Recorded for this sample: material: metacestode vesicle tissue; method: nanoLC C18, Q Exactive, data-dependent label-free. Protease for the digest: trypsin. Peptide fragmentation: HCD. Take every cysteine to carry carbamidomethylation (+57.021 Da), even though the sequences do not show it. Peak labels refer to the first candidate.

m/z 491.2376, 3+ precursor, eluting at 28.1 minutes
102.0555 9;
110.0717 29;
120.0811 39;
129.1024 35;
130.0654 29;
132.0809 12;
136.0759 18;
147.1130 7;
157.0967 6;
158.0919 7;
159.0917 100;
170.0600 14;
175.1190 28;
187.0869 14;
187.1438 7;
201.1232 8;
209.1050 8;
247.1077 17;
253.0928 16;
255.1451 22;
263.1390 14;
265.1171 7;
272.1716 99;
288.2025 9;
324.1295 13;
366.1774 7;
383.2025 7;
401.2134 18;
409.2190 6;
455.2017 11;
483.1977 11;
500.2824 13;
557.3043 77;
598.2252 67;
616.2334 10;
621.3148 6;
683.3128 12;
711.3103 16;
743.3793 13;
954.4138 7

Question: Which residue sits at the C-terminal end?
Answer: Arginine (R).

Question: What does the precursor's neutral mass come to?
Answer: Result 1470.691 Da; calc: (m/z − 1.00728) × 3.

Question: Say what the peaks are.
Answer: y1+ +R at 175.1190, y2+ +P at 272.1716, y3+ +E at 401.2134, y4+ +V at 500.2824, y5+ +G at 557.3043, y6+ +W at 743.3793, b5+ at 616.2334, y1-NH3+ at 158.0919, y2-NH3+ at 255.1451, y3-H2O+ at 383.2025, b4-H2O+ at 483.1977, b5-H2O+ at 598.2252, b6-H2O+ at 711.3103, b8-H2O+ at 954.4138, a1+ at 102.0555, a2+ at 265.1171, internal GV-CO at 129.1024, internal GV at 157.0967, internal AH at 209.1050, internal HD at 253.0928, internal AHD at 324.1295, internal HDI at 366.1774, H immonium at 110.0717, Y immonium at 136.0759, W immonium at 159.0917

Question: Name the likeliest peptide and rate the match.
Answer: EYAHDIWGVEPR (confidence 99%)

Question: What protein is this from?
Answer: Alpha-1,4 glucan phosphorylase (EmuJ_000501600, A0A068Y3L6), residues 817 to 828.

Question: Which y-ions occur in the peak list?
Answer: y1, y2, y3, y4, y5 and y6.

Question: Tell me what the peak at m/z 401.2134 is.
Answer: The annotation at m/z 401.2134 is y3+, which stands for the last 3 residues (EPR), charge 1+.